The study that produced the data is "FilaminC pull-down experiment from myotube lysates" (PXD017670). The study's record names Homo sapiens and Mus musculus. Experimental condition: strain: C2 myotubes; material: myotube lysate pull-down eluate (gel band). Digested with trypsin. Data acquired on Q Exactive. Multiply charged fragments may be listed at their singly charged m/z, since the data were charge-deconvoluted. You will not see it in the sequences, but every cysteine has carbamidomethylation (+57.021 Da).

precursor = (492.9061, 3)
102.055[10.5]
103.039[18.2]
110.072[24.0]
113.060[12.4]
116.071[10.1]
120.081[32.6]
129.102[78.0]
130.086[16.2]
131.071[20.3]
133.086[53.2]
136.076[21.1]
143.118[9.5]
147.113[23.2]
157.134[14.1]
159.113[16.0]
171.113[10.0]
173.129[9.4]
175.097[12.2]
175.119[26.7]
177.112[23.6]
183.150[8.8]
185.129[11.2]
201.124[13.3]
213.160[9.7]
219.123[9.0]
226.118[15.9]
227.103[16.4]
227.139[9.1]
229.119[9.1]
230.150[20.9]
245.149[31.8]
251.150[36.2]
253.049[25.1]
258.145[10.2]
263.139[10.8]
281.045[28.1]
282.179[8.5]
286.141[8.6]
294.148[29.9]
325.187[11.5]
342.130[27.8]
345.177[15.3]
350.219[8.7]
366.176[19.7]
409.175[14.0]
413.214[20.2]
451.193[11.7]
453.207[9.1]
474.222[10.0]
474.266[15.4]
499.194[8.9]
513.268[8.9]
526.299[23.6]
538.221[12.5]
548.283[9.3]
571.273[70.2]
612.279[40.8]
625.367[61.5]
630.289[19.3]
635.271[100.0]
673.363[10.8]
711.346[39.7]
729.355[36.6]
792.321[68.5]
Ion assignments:
102.055 → imm. E
110.072 → imm. H
129.102 → y_1-H2O
130.086 → y_1-NH3
136.076 → imm. Y
147.113 → y_1
230.150 → y_2-CH4SO
251.150 → b_2
294.148 → y_2
342.130 → internal PED
345.177 → y_3-CH4SO
366.176 → b_3
409.175 → y_3
474.222 → y_4-CH4SO
538.221 → y_4
571.273 → y_5-CH4SO
612.279 → b_5-H2O
630.289 → b_5
635.271 → y_5
711.346 → b_6-H2O
729.355 → b_6
Best hit: LHDYTVLPEDM(ox)K (99%)
PTMs: oxidation on M11 | Elemental formula: C65H101N15O22S | Calculated mass: 1475.6966 Da | Error: -0.1 ppm | Bonds covered: 9 of 11 | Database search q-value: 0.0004 | Source protein: Nebulin-related-anchoring protein (Nrap, Q80XB4) | Position in protein: 653-664 | Taxon: Mus musculus | Precursor neutral mass: 1475.696 Da